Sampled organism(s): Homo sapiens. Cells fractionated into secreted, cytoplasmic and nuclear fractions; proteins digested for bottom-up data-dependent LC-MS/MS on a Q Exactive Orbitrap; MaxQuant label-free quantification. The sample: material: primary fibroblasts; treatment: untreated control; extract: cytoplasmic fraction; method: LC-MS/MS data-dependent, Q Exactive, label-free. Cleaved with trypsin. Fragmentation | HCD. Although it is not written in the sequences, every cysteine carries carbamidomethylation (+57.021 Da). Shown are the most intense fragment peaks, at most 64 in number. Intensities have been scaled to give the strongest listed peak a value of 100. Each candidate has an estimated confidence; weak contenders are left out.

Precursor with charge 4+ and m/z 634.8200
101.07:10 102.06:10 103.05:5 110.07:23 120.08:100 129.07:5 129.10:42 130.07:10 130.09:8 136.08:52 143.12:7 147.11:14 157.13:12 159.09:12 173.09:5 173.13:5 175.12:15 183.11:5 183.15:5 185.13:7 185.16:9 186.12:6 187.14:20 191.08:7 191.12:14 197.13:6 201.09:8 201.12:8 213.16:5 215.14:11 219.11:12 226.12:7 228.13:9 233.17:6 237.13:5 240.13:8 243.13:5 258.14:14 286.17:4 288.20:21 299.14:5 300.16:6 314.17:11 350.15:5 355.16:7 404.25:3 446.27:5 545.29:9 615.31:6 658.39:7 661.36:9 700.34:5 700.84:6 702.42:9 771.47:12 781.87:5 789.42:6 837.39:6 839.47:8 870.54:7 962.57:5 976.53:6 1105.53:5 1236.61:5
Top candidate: FATLAELVQ(+0.98)YYMEHHGQLKEK, probability 0.70 or FATLAELVQYYMEHHGQLKEK with an M+1 precursor, probability 0.20
Marked peaks (best match): 101.07 immonium Q, 102.06 immonium E, 110.07 immonium H, 120.08 immonium F, 129.10 y1-H2O, 130.09 y1-NH3, 136.08 immonium Y, 147.11 y1, 157.13 LA-CO internal, 173.09 AT internal, 185.13 LA internal, 185.16 LV-CO internal, 187.14 TL-CO internal, 191.12 a2, 197.13 TL-H2O internal, 201.09 AE internal, 213.16 LV internal, 215.14 TL internal, 219.11 b2, 243.13 EL internal, 258.14 y2-H2O, 286.17 ATL internal, 314.17 LAE internal, 404.25 y3, 615.31 b6-H2O, 700.34 y11++, 700.84 y11++ 13C, 702.42 y6, 781.87 y12++, 837.39 y13-H2O++, 839.47 y7, 976.53 y8, 1236.61 y10